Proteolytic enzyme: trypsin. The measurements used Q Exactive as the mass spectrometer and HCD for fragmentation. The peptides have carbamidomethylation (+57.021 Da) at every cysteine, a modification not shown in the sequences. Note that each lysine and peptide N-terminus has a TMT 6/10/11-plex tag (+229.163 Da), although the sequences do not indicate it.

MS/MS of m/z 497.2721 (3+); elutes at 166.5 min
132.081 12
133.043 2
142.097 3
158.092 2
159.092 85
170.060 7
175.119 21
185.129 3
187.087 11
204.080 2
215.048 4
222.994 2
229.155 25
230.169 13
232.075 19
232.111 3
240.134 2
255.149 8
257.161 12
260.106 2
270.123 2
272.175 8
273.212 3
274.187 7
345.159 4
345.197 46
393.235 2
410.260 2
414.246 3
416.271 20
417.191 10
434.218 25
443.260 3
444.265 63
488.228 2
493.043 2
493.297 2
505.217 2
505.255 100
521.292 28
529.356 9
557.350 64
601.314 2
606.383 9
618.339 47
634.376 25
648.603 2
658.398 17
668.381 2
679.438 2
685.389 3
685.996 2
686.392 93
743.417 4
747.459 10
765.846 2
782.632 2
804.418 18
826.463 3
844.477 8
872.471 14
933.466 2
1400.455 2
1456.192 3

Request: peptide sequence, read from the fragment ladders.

At charge 3+, a precursor m/z of 497.2721 gives a neutral mass of 1488.794 Da.

y ions in order from the C-terminus, measured from water plus a proton (19.018):
y1 175.119: +156.101 = R
y2 274.187: +99.068 = V
y3 434.218: +160.031 = C(+57.02)
y4 505.255: +71.037 = A
y5 618.339: +113.084 = L/I
y6 804.418: +186.079 = W
y7 933.466: +129.048 = E
Gap from the last y ion to MH+: 556.34 = unidentified residues

b series, reading in from the N-terminus, initial value a proton (1.007):
b1 345.197: +344.190 = D with the terminal +229.16
b2 444.265: +99.068 = V
b3 557.350: +113.085 = L/I
b4 686.392: +129.042 = E
b5 872.471: +186.079 = W

Match: DVLEWIACVR, calculated mass 1488.796 Da. Telling L from I takes more than these masses.

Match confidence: 99%
Peak assignments:
immonium C(cam): 133.043
y1-NH3: 158.092
immonium W: 159.092
y1: 175.119
internal IA: 185.129
internal AC-CO: 204.080
whole tag: 230.169
internal AC: 232.075
internal CV-CO: 232.111
y2-NH3: 257.161
internal CV: 260.106
y2: 274.187
internal IAC: 345.159
b1: 345.197
a2: 416.271
y3-NH3: 417.191
y3: 434.218
b2: 444.265
y4-NH3: 488.228
y4: 505.255
a3: 529.356
b3: 557.350
y5-NH3: 601.314
y5: 618.339
a4: 658.398
b4-H2O: 668.381
b4: 686.392
y6: 804.418
a5: 844.477
b5: 872.471
y7: 933.466